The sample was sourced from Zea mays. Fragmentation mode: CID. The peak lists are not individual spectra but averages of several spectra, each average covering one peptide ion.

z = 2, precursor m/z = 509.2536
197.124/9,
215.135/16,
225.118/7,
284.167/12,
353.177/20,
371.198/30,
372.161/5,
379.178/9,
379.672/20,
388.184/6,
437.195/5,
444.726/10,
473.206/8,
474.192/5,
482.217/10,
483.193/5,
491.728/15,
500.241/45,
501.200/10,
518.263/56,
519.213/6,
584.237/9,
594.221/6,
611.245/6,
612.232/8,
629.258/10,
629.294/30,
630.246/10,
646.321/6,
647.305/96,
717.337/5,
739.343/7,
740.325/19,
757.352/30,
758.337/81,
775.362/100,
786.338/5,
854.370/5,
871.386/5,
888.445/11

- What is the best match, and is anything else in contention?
  ELQEFSHK (99%)

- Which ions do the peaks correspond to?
  775.362 -> y6, 647.305 -> b5, 758.337 -> y6-NH3, 518.263 -> y4, 629.294 -> b5-H2O, 757.352 -> y6-H2O, 353.177 -> b3-H2O, 379.672 -> y6-NH3²⁺, 215.135 -> a2, 284.167 -> y2, 888.445 -> y7, 444.726 -> y7²⁺, 501.200 -> int(EFSH), 482.217 -> b4-H2O, 379.178 -> y6-H2O²⁺, 225.118 -> b2-H2O, 388.184 -> y6²⁺, 483.193 -> b4-NH3, 871.386 -> b7, 372.161 -> int(FSH), 854.370 -> b7-NH3

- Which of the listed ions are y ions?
  y2, y4, y6 and y7.

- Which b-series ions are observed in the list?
  b5 and b7.

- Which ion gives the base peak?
  m/z 775.362 is identified as y6, representing the last 6 residues (QEFSHK), charge 1+.

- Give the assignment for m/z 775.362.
  m/z 775.362 is identified as y6, representing the last 6 residues (QEFSHK), charge 1+.